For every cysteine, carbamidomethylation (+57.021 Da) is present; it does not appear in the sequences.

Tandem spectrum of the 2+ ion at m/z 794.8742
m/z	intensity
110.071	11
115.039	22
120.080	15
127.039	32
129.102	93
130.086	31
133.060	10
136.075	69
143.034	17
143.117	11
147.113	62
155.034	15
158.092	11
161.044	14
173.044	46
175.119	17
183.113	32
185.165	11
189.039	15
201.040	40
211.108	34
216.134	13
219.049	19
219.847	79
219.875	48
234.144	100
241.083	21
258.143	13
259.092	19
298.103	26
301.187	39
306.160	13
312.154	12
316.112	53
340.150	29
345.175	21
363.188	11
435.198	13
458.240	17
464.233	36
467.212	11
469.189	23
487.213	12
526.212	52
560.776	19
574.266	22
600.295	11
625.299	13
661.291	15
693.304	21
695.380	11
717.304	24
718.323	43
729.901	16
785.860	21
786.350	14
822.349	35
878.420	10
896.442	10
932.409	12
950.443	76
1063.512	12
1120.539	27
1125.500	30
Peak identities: y1-H2O 129.10, y1-NH3 130.09, y1 147.11, a2 183.11, b2 211.11, y2-H2O 216.13, y2 234.14, int(EE-H2O) 241.08, int(KE) 258.14, int(EE) 259.09, int(EEG-H2O) 298.10, a3 312.15, int(EEG) 316.11, b3 340.15, y3-H2O 345.18, y3 363.19, y4 464.23, y8-NH3²⁺ 467.21, b4 469.19, int(KEND) 487.21, b5 526.21, y10²⁺ 560.78, y11²⁺ 625.30, y6 693.30, parent-H2O²⁺ 785.86, parent-NH3²⁺ 786.35, y7 822.35, b8-H2O 878.42, b8 896.44, y8 950.44, y9 1063.51, y10 1120.54, b10 1125.50
Leading candidate: (-17.03)-QVEEGIKENDTESK (near certain, 99%)
Theoretical neutral mass: 1587.7264 Da; Explained intensity: 57%; Bond coverage: 11 of 13; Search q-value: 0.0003; Protein match: Mature parasite-infected erythrocyte surface antigen (PF3D7_0500800, Q8I492); Species: Plasmodium falciparum; Order taken from the database: Q1-V2, N9-D10

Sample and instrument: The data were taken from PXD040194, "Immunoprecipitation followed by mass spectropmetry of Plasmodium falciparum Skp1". Organism of origin: Plasmodium falciparum 3D7. Proteins were digested with trypsin. Instrument = Q Exactive HF; fragmentation = HCD.